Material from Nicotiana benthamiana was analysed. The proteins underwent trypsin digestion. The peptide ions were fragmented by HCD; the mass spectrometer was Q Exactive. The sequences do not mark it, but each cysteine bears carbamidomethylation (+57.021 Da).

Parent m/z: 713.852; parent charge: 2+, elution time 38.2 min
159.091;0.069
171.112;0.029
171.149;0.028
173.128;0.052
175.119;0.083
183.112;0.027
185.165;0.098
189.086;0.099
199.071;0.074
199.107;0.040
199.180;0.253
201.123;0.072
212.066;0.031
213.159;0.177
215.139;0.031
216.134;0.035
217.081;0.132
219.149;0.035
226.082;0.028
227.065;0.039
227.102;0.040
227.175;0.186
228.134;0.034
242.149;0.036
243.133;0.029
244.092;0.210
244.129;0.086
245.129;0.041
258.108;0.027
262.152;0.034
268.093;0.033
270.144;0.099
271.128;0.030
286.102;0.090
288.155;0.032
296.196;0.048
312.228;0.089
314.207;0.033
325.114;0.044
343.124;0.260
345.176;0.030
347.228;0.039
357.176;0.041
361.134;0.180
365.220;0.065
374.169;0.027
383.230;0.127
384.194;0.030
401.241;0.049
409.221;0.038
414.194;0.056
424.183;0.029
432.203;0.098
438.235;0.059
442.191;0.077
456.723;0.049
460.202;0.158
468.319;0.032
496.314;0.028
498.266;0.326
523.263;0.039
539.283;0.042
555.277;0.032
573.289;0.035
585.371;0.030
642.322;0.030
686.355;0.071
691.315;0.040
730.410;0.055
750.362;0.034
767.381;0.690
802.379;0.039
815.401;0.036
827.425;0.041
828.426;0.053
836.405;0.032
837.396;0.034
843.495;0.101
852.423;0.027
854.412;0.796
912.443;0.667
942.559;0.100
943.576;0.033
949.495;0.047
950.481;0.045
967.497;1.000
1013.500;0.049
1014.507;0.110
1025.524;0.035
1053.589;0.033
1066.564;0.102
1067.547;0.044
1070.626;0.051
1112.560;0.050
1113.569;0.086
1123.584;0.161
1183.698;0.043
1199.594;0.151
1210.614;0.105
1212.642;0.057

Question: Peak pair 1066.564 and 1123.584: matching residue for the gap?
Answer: Gap: 57.020 | Match: glycine (G) | Residue mass: 57.021

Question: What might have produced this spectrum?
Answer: DTSGVLSPFNFSR, probability 99%

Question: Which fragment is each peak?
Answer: int LS-28 at 173.128 | y1 at 175.119 | int LS-18 at 183.112 | int VL-28 at 185.165 | a2 at 189.086 | b2-18 at 199.071 | int LS at 201.123 | int VL at 213.159 | b2 at 217.081 | int SGV at 244.129 | int PF at 245.129 | y2 at 262.152 | b3-18 at 286.102 | b4-18 at 343.124 | int TSGV at 345.176 | b4 at 361.134 | y6^2 at 384.194 | y3 at 409.221 | b5-18 at 442.191 | b5 at 460.202 | y4 at 523.263 | b6-18 at 555.277 | b6 at 573.289 | y6-17 at 750.362 | y6 at 767.381 | y7-18 at 836.405 | y7-17 at 837.396 | y7 at 854.412 | y8-18 at 949.495 | y8 at 967.497 | y9 at 1066.564 | y10 at 1123.584 | y11 at 1210.614
Probable second peptide in the scan: DQLQVLNALDVAK, charge 2, m/z 713.90; its peaks: b2 at 244.092 | b3 at 357.176 | y7 at 730.410 | y8 at 843.495 | y9 at 942.559 | y11 at 1183.698